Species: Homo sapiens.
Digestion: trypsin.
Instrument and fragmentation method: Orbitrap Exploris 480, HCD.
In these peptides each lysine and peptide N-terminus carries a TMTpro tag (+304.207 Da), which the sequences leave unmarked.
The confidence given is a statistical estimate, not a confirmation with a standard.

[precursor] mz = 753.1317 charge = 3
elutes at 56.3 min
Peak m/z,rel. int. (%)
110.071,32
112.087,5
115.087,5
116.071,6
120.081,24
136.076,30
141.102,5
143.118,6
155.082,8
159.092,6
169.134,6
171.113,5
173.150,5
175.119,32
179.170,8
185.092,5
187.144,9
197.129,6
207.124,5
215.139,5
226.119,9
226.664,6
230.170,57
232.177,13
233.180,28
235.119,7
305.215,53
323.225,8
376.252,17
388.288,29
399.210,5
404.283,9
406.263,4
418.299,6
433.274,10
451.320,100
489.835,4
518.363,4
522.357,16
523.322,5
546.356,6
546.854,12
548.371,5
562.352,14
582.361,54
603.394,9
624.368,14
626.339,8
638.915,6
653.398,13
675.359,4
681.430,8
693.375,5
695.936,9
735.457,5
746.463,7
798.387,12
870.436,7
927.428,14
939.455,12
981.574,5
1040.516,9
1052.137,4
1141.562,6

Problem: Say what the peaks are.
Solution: cleaved tag = 305.215, b1 = 376.252, b2 = 433.274, y1 = 451.320, b4++ = 489.835, a3 = 518.363, y2 = 522.357, b3 = 546.356, b5++ = 546.854, b6++ = 603.394, b7++ = 638.915, y3 = 653.398, b8++ = 695.936, b9++ = 746.463, y6 = 981.574

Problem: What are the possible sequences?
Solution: AGLKNIANTLMAK - 0.99

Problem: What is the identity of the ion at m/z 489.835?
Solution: That peak, m/z 489.835, is b4++: the first 4 residues (AGLK), charge 2+.